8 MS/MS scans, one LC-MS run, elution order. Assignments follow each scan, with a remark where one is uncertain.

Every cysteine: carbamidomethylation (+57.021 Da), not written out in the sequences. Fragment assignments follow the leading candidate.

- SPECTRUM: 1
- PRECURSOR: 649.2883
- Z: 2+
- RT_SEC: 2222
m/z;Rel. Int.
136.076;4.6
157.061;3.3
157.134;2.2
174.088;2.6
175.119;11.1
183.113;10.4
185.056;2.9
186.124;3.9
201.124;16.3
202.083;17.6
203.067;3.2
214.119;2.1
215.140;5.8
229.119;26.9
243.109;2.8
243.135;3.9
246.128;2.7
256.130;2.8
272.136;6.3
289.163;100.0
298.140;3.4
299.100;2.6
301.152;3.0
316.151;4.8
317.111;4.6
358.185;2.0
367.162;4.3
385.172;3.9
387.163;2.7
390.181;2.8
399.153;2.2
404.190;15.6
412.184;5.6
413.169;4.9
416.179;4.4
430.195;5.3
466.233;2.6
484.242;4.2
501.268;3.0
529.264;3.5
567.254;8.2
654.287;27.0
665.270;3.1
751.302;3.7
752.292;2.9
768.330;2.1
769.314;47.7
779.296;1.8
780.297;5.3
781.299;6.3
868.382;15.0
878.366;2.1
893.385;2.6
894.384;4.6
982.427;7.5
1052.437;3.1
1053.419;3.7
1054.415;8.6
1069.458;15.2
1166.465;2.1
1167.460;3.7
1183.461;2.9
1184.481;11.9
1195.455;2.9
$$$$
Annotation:
* 175.119 = y1
* 289.163 = y2
* 404.190 = y3
* 567.254 = y4
* 654.287 = y5
* 769.314 = y6
* 868.382 = y7
* 982.427 = y8
* 1069.458 = y9
* 1184.481 = y10
* 229.119 = b2
* 316.151 = b3
* 430.195 = b4
* 529.264 = b5
* 894.384 = b8
* 272.136 = y2-NH3
* 387.163 = y3-NH3
* 751.302 = y6-H2O
* 752.292 = y6-NH3
* 1052.437 = y9-NH3
* 1166.465 = y10-H2O
* 1167.460 = y10-NH3
* 298.140 = b3-H2O
* 412.184 = b4-H2O
* 413.169 = b4-NH3
* 201.124 = a2
* 501.268 = a5
* 174.088 = int. SN-CO
* 185.056 = int. DS-H2O
* 186.124 = int. NV-CO
* 202.083 = int. SN
* 203.067 = int. DS
* 214.119 = int. NV
* 299.100 = int. DSN-H2O
* 301.152 = int. SNV
* 317.111 = int. DSN
* 416.179 = int. DSNV
* 136.076 = imm Y
Peptide matches:
* LDSNVDSYN[Deamidated]NR - confident, 99%
PTMs: deamidation on N9
Bond coverage: 10 of 10
Neutral mass: 1296.562 Da

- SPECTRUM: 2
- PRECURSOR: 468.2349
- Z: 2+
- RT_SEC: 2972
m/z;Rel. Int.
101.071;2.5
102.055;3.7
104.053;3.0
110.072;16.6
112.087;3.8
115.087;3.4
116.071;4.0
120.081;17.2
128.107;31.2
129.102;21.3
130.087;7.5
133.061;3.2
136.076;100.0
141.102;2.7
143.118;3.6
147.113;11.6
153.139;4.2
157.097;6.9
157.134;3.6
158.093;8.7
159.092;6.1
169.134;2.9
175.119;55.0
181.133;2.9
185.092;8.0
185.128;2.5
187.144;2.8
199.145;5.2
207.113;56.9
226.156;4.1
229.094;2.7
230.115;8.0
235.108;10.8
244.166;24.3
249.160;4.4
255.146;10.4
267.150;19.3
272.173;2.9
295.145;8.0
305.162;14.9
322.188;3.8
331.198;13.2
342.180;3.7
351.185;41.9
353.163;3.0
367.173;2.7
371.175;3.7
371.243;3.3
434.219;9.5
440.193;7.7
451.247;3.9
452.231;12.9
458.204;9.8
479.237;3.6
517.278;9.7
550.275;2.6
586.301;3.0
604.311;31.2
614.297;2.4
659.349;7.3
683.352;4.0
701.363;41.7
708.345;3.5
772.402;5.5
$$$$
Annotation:
* 147.113 = y1
* 244.166 = y2
* 331.198 = y3
* 517.278 = y4
* 604.311 = y5
* 701.363 = y6
* 351.185 = y6 2+
* 772.402 = y7
* 235.108 = b2
* 129.102 = y1-H2O
* 130.087 = y1-NH3
* 226.156 = y2-H2O
* 586.301 = y5-H2O
* 683.352 = y6-H2O
* 342.180 = y6-H2O 2+
* 207.113 = a2
* 157.097 = int. PS-CO
* 185.092 = int. PS
* 353.163 = int. PSW-H2O
* 371.175 = int. PSW
* 458.204 = int. PSWS
* 136.076 = imm Y
* 159.092 = imm W
Peptide matches:
* YAPSWSPK - confident, 99%
PTMs: none
Bond coverage: 7 of 7
Neutral mass: 934.455 Da

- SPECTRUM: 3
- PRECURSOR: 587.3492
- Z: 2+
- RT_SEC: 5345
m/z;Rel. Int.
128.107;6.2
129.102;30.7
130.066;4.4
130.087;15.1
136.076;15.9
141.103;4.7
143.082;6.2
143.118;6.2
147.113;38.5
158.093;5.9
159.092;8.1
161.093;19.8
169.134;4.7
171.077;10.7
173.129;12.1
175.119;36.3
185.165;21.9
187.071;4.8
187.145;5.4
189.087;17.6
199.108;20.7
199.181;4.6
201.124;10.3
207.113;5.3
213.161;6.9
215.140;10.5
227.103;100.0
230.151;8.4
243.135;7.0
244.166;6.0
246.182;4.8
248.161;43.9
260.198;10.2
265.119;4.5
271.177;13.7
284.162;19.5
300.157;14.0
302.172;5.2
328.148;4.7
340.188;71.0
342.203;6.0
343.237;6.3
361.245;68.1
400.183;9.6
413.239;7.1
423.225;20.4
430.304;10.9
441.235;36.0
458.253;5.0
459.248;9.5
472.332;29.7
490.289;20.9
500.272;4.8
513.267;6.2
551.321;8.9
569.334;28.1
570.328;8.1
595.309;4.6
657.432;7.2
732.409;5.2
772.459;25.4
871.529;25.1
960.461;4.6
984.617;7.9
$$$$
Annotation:
* 147.113 = y1
* 260.198 = y2
* 430.304 = y4
* 657.432 = y6
* 772.459 = y7
* 871.529 = y8
* 984.617 = y9
* 189.087 = b2
* 302.172 = b3
* 129.102 = y1-H2O
* 130.087 = y1-NH3
* 171.077 = b2-H2O
* 284.162 = b3-H2O
* 161.093 = a2
* 400.183 = int. DNIG
Peptide matches:
* TSLVDNIGIIK as its M+1 isotope - confident, 99%
PTMs: none
Bond coverage: 7 of 10
Source protein: Uncharacterized protein (A0A8R2M2D5)
Organism: Bombyx mori
Neutral mass: 1172.684 Da (M+1 peak)

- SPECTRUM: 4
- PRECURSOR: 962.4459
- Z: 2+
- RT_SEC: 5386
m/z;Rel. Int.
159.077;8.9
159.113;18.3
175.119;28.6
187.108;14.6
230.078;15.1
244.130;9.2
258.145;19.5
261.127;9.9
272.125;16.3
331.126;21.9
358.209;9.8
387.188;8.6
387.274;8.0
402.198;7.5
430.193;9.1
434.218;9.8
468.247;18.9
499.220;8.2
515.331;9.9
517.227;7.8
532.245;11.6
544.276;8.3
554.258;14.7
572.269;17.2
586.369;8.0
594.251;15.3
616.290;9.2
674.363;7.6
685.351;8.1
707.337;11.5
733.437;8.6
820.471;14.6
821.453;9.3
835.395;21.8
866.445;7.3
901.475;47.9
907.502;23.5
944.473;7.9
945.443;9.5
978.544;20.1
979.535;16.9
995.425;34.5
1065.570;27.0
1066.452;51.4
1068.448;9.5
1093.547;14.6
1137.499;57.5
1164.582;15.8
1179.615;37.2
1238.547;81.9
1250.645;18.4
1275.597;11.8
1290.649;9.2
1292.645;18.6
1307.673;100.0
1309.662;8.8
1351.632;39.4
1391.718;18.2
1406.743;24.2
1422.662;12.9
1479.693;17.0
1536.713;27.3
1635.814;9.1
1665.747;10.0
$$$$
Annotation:
* 175.119 = y1
* 434.218 = y4
* 594.251 = y5
* 707.337 = y6
* 835.395 = y8
* 995.425 = y9
* 1066.452 = y10
* 1137.499 = y11
* 1238.547 = y12
* 1351.632 = y13
* 1422.662 = y14
* 1479.693 = y15
* 1536.713 = y16
* 1665.747 = y17
* 159.077 = b2
* 258.145 = b3
* 387.188 = b4
* 572.269 = b7
* 685.351 = b8
* 554.258 = b7-H2O
* 544.276 = a7
* 244.130 = int. TAA
Peptide matches:
* TGVEGGALTAACGALCGAMR as its M+1 isotope - confident, 99%
PTMs: only the fixed ones
Bond coverage: 15 of 19
Source protein: Phosphoribosylformylglycinamidine synthase (A0A8R1WNH8)
Organism: Bombyx mori
Neutral mass: 1922.877 Da (M+1 peak)

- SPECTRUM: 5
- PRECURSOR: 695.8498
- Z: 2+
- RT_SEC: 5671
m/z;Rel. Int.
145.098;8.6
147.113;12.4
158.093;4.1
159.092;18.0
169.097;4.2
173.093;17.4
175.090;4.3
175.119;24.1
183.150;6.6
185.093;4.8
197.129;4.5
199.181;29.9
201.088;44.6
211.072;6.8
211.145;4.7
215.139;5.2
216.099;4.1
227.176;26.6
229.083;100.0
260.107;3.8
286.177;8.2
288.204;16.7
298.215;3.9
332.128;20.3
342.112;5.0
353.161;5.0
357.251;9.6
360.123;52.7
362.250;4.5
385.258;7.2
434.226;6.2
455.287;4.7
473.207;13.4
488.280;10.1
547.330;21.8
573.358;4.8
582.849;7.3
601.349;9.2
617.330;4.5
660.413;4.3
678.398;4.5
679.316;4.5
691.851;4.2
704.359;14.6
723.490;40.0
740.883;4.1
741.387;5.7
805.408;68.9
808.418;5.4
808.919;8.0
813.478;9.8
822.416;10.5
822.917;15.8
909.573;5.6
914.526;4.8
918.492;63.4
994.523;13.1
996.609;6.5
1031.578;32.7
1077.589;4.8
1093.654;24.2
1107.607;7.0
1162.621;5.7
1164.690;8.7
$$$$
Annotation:
* 175.119 = y1
* 288.204 = y2
* 488.280 = y4
* 617.330 = y5
* 704.359 = y6
* 805.408 = y7
* 918.492 = y8
* 1031.578 = y9
* 1162.621 = y10
* 229.083 = b2
* 360.123 = b3
* 473.207 = b4
* 158.093 = y1-NH3
* 211.072 = b2-H2O
* 342.112 = b3-H2O
* 201.088 = a2
* 332.128 = a3
* 197.129 = int. IT-H2O
* 199.181 = int. LI-CO
* 215.139 = int. IT
* 227.176 = int. LI
Peptide matches:
* [Acetyl]-DAMLITSEAEIR - leaning, 75%
Neutral mass: 1389.685 Da

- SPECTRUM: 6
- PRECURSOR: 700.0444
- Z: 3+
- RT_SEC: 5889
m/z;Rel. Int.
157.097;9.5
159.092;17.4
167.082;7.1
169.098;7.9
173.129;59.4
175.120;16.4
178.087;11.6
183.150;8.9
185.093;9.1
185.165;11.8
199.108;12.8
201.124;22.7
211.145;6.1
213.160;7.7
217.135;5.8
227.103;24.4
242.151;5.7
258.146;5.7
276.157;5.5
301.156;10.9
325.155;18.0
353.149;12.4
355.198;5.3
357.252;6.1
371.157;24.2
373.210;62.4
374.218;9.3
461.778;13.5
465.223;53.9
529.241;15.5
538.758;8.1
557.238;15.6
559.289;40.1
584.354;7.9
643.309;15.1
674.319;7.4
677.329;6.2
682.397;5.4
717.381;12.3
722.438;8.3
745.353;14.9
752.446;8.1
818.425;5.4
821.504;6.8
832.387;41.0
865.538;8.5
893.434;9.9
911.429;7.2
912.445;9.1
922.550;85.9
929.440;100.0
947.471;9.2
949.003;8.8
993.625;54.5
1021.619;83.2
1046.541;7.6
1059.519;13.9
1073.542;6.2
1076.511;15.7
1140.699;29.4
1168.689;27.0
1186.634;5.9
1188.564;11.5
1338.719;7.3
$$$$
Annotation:
* 276.157 = y2
* 373.210 = y3
* 559.289 = y4
* 674.319 = y5
* 745.353 = y6
* 832.387 = y7
* 929.440 = y8
* 465.223 = y8 2+
* 1076.511 = y9
* 538.758 = y9 2+
* 949.003 = y17 2+
* 201.124 = b2
* 584.354 = b5
* 752.446 = b7
* 922.550 = b9
* 461.778 = b9 2+
* 1021.619 = b10
* 1168.689 = b11
* 258.146 = y2-H2O
* 355.198 = y3-H2O
* 911.429 = y8-H2O
* 173.129 = a2
* 993.625 = a10
* 1140.699 = a11
* 157.097 = int. GV
* 167.082 = int. PS-H2O
* 169.098 = int. PA
* 185.093 = int. PS
* 199.108 = int. PE-CO
* 227.103 = int. PE
* 242.151 = int. ALG
* 371.157 = int. PSAD
* 557.238 = int. PSADW
* 159.092 = imm W
Peptide matches:
* SLINRPALGVFPSADWPEK as its M+1 isotope - confident, 99%
PTMs: none
Bond coverage: 12 of 18
Source protein: (S)-3-amino-2-methylpropionate transaminase (A0A8R2ASE3)
Organism: Bombyx mori
Neutral mass: 2097.111 Da (M+1 peak)

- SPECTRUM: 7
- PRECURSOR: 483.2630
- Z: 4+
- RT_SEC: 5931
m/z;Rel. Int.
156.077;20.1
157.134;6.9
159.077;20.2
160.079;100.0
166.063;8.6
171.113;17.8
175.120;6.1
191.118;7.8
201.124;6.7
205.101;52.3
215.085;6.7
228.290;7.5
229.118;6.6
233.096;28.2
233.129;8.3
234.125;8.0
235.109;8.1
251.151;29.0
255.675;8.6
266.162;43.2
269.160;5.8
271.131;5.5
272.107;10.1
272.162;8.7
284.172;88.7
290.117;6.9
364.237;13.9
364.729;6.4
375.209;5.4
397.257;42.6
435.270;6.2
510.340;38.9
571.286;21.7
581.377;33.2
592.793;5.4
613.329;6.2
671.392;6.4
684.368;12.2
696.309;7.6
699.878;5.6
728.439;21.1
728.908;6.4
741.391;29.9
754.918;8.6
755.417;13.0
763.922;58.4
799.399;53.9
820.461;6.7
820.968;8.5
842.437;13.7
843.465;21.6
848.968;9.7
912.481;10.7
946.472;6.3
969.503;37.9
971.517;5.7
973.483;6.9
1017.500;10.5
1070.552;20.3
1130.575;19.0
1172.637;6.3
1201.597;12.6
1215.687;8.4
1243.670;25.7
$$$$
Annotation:
* 284.172 = y2
* 397.257 = y3
* 510.340 = y4
* 255.675 = y4 2+
* 581.377 = y5
* 728.439 = y6
* 364.729 = y6 2+
* 843.465 = y7
* 763.922 = y13 2+
* 820.461 = y14 2+
* 848.968 = y15 2+
* 233.096 = b2
* 290.117 = b3
* 973.483 = b9
* 1201.597 = b11
* 266.162 = y2-H2O
* 754.918 = y13-H2O 2+
* 755.417 = y13-NH3 2+
* 215.085 = b2-H2O
* 272.107 = b3-H2O
* 592.793 = b11-NH3 2+
* 205.101 = a2
* 159.077 = int. TG
* 171.113 = int. GI
* 201.124 = int. LD-CO
* 229.118 = int. LD
* 251.151 = int. IH
* 272.162 = int. TGI
* 364.237 = int. IIH
* 435.270 = int. AIIH
* 820.968 = y14 2+ 13C
Peptide matches:
* MTGIADRLDIDFAIIHK as its M+1 isotope - confident, 99%
PTMs: none
Bond coverage: 10 of 16
Source protein: ribose-phosphate diphosphokinase (733021, Q1HPL4)
Organism: Bombyx mori
Neutral mass: 1929.023 Da (M+1 peak)

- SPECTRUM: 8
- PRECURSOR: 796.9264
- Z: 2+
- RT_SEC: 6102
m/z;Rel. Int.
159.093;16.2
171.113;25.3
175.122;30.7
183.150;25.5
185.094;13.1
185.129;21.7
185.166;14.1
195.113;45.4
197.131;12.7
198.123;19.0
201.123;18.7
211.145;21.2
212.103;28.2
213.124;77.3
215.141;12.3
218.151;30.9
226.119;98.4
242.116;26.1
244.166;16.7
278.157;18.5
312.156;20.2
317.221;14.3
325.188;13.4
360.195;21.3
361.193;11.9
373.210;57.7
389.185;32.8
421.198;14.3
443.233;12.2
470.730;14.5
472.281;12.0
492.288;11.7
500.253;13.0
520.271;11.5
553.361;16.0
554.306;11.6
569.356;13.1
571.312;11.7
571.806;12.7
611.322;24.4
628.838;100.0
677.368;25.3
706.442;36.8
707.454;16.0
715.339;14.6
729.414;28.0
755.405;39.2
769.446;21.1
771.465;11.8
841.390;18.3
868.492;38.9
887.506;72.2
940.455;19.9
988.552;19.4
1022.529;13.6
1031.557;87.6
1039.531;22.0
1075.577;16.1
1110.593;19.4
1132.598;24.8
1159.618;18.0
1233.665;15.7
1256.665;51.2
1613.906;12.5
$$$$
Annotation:
* 278.157 = y2
* 492.288 = y4
* 677.368 = y6
* 887.506 = y8
* 988.552 = y9
* 1075.577 = y10
* 1132.598 = y11
* 1233.665 = y12
* 213.124 = b2
* 360.195 = b3
* 195.113 = b2-H2O
* 443.233 = b4-H2O
* 500.253 = b5-H2O
* 185.129 = a2
Peptide matches:
* [Acetyl]-LGFTGSTPIGQTIMK - leaning, 80%
Neutral mass: 1591.838 Da

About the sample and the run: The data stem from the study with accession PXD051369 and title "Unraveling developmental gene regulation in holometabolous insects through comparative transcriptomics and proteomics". The sample was sourced from Bombyx mori. Sample conditions: material: whole animal; time: pupa, day 3 post-pupation; stage: pupa. The protease used was trypsin. MS2 spectra: HCD, acquired on Orbitrap Exploris 480.